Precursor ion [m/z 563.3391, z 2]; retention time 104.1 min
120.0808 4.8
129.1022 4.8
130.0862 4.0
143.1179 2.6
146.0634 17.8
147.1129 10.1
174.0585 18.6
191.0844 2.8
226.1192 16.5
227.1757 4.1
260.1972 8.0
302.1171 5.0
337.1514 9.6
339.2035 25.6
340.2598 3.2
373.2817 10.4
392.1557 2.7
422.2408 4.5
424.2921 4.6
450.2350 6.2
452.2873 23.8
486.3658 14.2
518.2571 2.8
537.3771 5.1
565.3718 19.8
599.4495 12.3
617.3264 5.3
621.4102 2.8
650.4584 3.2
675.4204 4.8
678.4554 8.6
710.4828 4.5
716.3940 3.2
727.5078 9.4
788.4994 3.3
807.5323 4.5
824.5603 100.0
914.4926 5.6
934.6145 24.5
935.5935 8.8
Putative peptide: [Acetyl]-MQPQIILLK
ID confidence: 65%
Close rivals: [Acetyl]-MQPQILLLK [30%]
I/L variants: identical fragment masses.
Precursor neutral mass: 1124.664 Da
Ions assigned under the best match: 129.1022 (y1-H2O+), 130.0862 (y1-NH3+), 146.0634 (a1+), 147.1129 (y1+), 174.0585 (b1+), 226.1192 (internal-QP), 227.1757 (internal-II), 260.1972 (y2+), 302.1171 (b2+), 339.2035 (internal-PQI), 340.2598 (internal-IIL), 373.2817 (y3+), 452.2873 (internal-PQII), 486.3658 (y4+), 565.3718 (internal-PQIIL), 599.4495 (y5+), 678.4554 (internal-PQIILL), 710.4828 (y6-NH3+), 727.5078 (y6+), 807.5323 (y7-NH3+), 824.5603 (y7+), 935.5935 (y8-NH3+)

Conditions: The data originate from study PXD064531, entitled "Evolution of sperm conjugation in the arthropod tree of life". Sample details: organism: Cuerna striata; material: spermatostyles (pooled from several males); extract: SDS-PAGE gel slice, in-gel tryptic digest; fraction: gel slice 2. The digestion used trypsin. Recorded on Orbitrap Fusion Lumos.